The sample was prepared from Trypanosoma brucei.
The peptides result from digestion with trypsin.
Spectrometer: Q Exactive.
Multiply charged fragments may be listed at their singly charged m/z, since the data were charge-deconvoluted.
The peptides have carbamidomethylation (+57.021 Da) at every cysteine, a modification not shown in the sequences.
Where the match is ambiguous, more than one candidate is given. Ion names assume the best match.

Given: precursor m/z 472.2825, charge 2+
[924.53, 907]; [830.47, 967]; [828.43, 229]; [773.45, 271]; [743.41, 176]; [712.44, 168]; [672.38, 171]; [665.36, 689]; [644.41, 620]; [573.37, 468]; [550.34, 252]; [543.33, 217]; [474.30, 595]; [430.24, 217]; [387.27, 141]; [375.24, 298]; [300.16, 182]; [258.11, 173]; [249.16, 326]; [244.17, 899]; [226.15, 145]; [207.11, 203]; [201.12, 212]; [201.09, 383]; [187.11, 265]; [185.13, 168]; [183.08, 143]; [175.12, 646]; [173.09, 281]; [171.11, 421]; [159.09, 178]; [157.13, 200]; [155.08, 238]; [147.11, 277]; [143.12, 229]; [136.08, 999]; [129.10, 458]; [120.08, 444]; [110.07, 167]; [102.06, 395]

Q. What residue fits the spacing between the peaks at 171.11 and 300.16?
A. gap=129.05; residue=glutamate (E); residue mass=129.04

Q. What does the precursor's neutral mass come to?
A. Multiplying (m/z − 1.00728) by 2 gives a neutral mass of 942.550 Da.

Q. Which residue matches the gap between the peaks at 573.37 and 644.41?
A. Spacing 71.04 -> alanine (A), residue mass 71.04.

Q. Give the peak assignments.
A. 175.12 y1 +R; 375.24 y3 +SL; 474.30 y4 +V; 573.37 y5 +V; 644.41 y6 +A; 773.45 y7 +E; 830.47 y8 +G; 171.11 b2 +LG; 300.16 b3 +E; 143.12 a2; 258.11 int GEA; 102.06 imm. E

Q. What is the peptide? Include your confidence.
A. LGEAVVSLR (99%)

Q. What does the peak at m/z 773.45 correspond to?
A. Assignment for m/z 773.45: y7, i.e. the last 7 residues (EAVVSLR), charge 1+.